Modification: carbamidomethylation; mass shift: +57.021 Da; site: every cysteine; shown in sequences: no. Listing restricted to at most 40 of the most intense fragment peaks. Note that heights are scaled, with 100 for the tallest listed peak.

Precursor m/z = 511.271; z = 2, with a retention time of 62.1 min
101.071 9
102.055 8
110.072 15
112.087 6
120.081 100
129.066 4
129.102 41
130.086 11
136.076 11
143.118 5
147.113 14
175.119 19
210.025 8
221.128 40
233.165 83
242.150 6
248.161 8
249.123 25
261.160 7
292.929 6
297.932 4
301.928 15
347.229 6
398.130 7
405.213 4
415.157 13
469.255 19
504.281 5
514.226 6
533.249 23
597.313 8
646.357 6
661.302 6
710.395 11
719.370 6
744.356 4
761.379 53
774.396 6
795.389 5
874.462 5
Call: FIN[+0.9840]NNAVTK (0.80); else FINNN[+0.9840]AVTK (0.10); else FINN[+0.9840]NAVTK (0.10)
Source protein: Cullin-1 (CUL1, Q13616)
Location: 402-410
Precursor neutral mass: 1020.527 Da
Fragment matches under the best match: 147.113 [y1], 248.161 [y2], 347.229 [y3], 646.357 [y6], 761.379 [y7], 874.462 [y8], 261.160 [b2], 129.102 [y1-H2O], 130.086 [y1-NH3], 744.356 [y7-NH3], 233.165 [a2], 415.157 [internal N[+0.9840]NNA], 120.081 [F immonium]

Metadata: Origin (species): Homo sapiens. Sample details: strain: primary erythroid progenitor (CFU-E) cells; material: whole cell lysate; clinical group: healthy donor; treatment: unstimulated, growth factor deprived; method: label-free LC-MS/MS, Q Exactive. The peptides result from digestion with trypsin. Ions fragmented via HCD.